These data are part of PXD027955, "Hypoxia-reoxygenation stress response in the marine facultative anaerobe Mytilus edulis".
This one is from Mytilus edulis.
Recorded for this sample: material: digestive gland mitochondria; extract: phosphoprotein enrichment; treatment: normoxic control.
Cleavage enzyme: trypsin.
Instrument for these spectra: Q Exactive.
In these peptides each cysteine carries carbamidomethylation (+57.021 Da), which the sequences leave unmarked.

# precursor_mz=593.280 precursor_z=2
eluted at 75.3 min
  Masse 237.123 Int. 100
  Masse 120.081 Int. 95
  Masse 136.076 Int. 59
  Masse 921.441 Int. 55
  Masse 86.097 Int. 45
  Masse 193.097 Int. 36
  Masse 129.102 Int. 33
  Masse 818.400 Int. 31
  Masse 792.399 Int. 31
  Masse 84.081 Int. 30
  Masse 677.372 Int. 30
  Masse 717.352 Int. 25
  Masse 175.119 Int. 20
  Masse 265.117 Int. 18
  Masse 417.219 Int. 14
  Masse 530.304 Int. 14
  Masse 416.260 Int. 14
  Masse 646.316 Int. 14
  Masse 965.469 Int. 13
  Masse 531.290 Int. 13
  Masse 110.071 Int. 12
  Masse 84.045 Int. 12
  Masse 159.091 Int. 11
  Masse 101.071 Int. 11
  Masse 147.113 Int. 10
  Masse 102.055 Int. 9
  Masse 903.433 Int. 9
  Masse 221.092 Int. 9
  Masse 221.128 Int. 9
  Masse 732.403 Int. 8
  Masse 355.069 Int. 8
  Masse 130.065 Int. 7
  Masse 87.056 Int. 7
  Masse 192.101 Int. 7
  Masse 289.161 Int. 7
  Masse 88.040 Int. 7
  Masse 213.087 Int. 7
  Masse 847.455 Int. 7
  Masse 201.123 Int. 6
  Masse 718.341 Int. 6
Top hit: TYEDFIQNR
Certainty: secure, 99%
Mods: none
Formula: C52H76N14O18
Monoisotopic mass: 1184.5462 Da
Backbone bonds with an ion: 7 of 8
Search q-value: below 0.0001
Observed mass: 1184.545 Da
Fragment matches:
Imm-E-H2O	84.045
Imm-L/I	86.097
Imm-N	87.056
Imm-D	88.040
Imm-Q	101.071
Imm-E	102.055
Imm-F	120.081
Imm-Y	136.076
y1	175.119
a2	237.123
b2	265.117
y2	289.161
y3	417.219
y4	530.304
y5	677.372
y6	792.399
y7-H2O	903.433
y7	921.441